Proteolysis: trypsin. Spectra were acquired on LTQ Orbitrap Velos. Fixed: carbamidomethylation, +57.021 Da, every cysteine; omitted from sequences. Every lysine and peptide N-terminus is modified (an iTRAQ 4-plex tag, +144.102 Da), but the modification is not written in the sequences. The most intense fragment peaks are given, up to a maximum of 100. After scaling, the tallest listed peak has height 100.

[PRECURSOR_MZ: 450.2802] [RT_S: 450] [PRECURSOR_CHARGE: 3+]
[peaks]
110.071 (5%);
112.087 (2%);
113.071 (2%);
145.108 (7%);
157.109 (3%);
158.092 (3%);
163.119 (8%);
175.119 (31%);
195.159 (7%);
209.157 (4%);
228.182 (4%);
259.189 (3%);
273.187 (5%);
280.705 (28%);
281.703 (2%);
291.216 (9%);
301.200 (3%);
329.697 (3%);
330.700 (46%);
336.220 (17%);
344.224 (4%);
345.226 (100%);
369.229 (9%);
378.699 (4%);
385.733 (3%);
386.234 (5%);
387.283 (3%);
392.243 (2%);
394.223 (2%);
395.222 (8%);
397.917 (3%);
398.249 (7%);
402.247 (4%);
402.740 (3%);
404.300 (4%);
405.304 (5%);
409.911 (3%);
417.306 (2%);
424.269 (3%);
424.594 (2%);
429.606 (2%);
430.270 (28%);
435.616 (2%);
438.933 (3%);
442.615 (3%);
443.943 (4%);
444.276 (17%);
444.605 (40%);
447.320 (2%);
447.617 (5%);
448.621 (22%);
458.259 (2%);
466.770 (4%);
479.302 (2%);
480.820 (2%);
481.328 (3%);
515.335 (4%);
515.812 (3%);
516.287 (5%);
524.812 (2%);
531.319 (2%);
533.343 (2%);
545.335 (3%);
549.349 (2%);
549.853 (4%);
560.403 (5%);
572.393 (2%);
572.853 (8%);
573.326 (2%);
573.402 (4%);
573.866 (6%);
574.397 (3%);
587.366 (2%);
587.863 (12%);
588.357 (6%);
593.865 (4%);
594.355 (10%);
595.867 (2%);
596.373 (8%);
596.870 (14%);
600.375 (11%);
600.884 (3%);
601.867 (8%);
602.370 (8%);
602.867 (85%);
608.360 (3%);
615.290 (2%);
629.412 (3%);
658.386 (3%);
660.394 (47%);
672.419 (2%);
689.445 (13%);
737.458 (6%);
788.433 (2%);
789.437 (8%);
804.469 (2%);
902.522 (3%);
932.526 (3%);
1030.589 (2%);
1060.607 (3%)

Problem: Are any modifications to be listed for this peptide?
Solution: No, there is none to report.

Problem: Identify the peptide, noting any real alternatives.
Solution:
- KQDELKR 0.99

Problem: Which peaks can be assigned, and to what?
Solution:
175.12  y1
447.32  y2
560.40  y3
280.71  y3^2
689.45  y4
345.23  y4^2
804.47  y5
402.74  y5^2
932.53  y6
466.77  y6^2
417.31  b1
209.16  b1^2
273.19  b2^2
660.39  b3
330.70  b3^2
789.44  b4
395.22  b4^2
902.52  b5
587.86  b6^2
157.11  y1-H2O
158.09  y1-NH3
672.42  y4-NH3
336.22  y4-H2O^2
394.22  y5-NH3^2
458.26  y6-NH3^2
444.28  prec-H2O^3
444.61  prec-NH3^3
515.34  internal-ELK
112.09  immonium R-NH3
145.11  whole tag